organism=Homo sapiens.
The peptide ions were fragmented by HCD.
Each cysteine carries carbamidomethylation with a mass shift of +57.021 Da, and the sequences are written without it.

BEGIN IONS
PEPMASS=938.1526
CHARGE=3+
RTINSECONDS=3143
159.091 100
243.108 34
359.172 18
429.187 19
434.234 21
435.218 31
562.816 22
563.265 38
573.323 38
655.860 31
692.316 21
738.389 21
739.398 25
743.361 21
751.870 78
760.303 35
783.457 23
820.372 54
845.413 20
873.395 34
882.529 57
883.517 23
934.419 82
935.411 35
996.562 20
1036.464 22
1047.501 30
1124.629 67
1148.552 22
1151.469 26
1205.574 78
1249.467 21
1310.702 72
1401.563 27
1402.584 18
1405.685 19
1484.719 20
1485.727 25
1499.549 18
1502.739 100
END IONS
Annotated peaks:
435.218,y4
692.316,y7 +EGA
820.372,y9 +GA
934.419,y10 +N
1047.501,y11 +L
1148.552,y12 +T
1205.574,y13 +G
1405.685,y15 +SL
1502.739,y16 +P
751.870,y16^2+
573.323,b5
783.457,b7 +PL
882.529,b8 +V
996.562,b9 +N
1124.629,b10 +Q
562.816,b10^2+
1310.702,b11 +W
655.860,b11^2+
1484.719,y16-H2O
1485.727,y16-NH3
743.361,y16-NH3^2+
739.398,b13-NH3^2+
243.108,internal NQ
429.187,internal NQW
738.389,internal PLVNQW
159.091,Imm-W
Best candidate: KELTTPLVNQWPSLGTLNGAEGASNSK (prob. 0.99)
Formula: C122H198N34O42 | Theoretical neutral mass: 2811.4403 Da | Precursor mass error: -1.5 ppm | Protein: RUN domain-containing protein 3A (RUNDC3A, Q59EK9) | Location: 334-360 | Neutral mass: 2811.436 Da | Residues whose order the peaks leave open: K1-T5, P6-L7, S13-L14, G19-A20, E21-A23, S24-K27